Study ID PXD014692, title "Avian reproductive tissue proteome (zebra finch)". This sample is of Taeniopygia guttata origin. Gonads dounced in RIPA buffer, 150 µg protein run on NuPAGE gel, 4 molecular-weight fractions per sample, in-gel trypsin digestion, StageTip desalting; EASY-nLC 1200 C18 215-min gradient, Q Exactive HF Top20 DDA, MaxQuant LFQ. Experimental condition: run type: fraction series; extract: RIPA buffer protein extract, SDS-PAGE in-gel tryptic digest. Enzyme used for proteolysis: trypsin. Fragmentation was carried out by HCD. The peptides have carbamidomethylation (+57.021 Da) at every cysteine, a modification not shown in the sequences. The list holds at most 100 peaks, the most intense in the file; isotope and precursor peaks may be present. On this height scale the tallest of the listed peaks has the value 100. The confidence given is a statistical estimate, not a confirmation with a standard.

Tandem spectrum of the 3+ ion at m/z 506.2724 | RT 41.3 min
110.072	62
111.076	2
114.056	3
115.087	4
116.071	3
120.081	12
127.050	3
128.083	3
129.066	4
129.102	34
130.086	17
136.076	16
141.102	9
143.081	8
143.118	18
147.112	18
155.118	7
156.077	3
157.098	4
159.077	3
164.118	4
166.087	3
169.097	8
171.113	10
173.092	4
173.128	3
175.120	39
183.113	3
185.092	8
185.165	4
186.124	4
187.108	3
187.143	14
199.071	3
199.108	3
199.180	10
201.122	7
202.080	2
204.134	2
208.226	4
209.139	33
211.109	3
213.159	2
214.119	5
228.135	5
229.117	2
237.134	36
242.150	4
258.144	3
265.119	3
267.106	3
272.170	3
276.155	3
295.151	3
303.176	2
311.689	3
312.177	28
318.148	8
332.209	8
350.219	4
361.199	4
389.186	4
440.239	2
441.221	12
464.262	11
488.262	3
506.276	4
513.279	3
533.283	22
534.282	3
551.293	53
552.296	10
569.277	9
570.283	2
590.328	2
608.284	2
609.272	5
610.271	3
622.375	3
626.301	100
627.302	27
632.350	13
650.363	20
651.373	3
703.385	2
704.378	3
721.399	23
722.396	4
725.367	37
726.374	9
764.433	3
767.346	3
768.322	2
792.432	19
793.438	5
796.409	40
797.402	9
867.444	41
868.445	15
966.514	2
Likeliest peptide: HVLNSVAAVGQEHR
Estimated confidence: 0.99
Mods: none; Formula: C64H105N23O20; Calculated monoisotopic mass: 1515.7906 Da; Precursor error: +3.1 ppm; Matched intensity: 77%; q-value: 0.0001; Protein: Domain of unknown function with conserved HDNR motif domain-containing protein (TEX36, H1A1F1); Residues: 117-130; Protein's organism: Taeniopygia guttata; Precursor neutral mass: 1515.795 Da; Order taken from the database: H1-V2
Peaks accounted for: [(626.30, "y5"), (110.07, "immonium H"), (551.29, "b5"), (867.44, "y8"), (796.41, "y7"), (175.12, "y1"), (725.37, "y6"), (237.13, "b2"), (129.10, "int(VG-CO)"), (209.14, "a2"), (312.18, "y2"), (627.30, "y5 isotope"), (721.40, "b7"), (533.28, "b5-H2O"), (650.36, "b6"), (792.43, "b8"), (143.12, "int(VA-CO)"), (868.45, "y8 isotope"), (632.35, "b6-H2O"), (441.22, "y3"), (464.26, "b4"), (552.30, "b5 isotope"), (171.11, "int(VA)"), (569.28, "y4"), (726.37, "y6 isotope"), (169.10, "int(SV-H2O)"), (332.21, "b3-H2O"), (143.08, "int(AA)"), (793.44, "b8 isotope"), (228.14, "int(LN)"), (609.27, "y5-NH3"), (115.09, "int(AA-CO)"), (185.17, "int(VL-CO)"), (157.10, "int(VG)"), (242.15, "int(VAA)"), (350.22, "b3"), (722.40, "b7 isotope"), (361.20, "b7++"), (258.14, "int(SVA)"), (295.15, "y2-NH3"), (187.11, "int(SV)"), (276.16, "b5++"), (610.27, "y5-NH3 isotope"), (534.28, "b5-H2O isotope"), (704.38, "b7-NH3"), (267.11, "int(EH)"), (111.08, "immonium H isotope"), (966.51, "y9"), (608.28, "y5-H2O"), (703.39, "b7-H2O"), (570.28, "y4 isotope"), (202.08, "int(NS)"), (213.16, "int(VL)")]